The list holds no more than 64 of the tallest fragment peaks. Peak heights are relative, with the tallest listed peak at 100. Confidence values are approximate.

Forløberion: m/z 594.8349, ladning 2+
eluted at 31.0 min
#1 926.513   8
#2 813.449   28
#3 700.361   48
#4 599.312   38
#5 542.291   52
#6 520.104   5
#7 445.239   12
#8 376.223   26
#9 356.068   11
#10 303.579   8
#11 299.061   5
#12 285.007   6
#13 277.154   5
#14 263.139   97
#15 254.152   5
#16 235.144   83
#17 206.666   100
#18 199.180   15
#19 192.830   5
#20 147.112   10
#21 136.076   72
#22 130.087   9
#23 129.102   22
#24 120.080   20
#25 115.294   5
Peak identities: {"147.112": "y1+ +K", "445.239": "y5+", "542.291": "y6+ +P", "599.312": "y7+ +G", "700.361": "y8+ +T", "813.449": "y9+ +I", "263.139": "b2+ +VY", "376.223": "b3+ +L", "129.102": "y1-H2O+", "130.087": "y1-NH3+", "235.144": "a2+", "277.154": "internal YL", "136.076": "imm. Y"}
Ranking:
1. VYLITGPPGSGK [confident, 99%]
Modified residues: none; Elemental formula: C55H89N13O16; Calculated monoisotopic mass: 1187.6550 Da; Precursor error: +0.2 ppm; Explained intensity: 72%; Source protein: Recombinase (PFDSM3638_04370, A0A5C0XN40); Location: 28-39; Organism: Pyrococcus furiosus; Order taken from the database: V1-Y2, P8-G11

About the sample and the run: Derived from Pyrococcus furiosus. Proteolysis: trypsin. Measured on Q Exactive HF.